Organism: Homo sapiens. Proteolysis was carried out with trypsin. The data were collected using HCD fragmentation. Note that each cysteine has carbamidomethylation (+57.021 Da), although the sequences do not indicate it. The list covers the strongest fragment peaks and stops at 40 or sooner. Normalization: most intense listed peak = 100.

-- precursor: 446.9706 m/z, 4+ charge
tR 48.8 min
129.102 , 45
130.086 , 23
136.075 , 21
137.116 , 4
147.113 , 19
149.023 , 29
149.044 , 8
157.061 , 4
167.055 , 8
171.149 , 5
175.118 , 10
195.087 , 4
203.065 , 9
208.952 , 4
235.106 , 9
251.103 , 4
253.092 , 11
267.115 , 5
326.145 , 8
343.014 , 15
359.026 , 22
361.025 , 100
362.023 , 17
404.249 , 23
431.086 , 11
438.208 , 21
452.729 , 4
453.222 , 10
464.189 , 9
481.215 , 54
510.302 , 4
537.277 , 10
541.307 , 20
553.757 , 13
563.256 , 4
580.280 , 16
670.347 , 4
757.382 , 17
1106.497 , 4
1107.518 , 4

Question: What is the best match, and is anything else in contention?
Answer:
1. (+43.01)-GKDHVVSDFSEHGSLK [99%]

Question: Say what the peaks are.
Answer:
- b4, 481.215
- y1-H2O, 129.102
- y1-NH3, 130.086
- y4, 404.249
- y5, 541.307
- y1, 147.113
- y7, 757.382
- b5, 580.280
- y10++, 553.757
- b4-NH3, 464.189
- b3-H2O, 326.145
- b5-NH3, 563.256
- y6, 670.347
- y10, 1106.497
- y8++, 452.729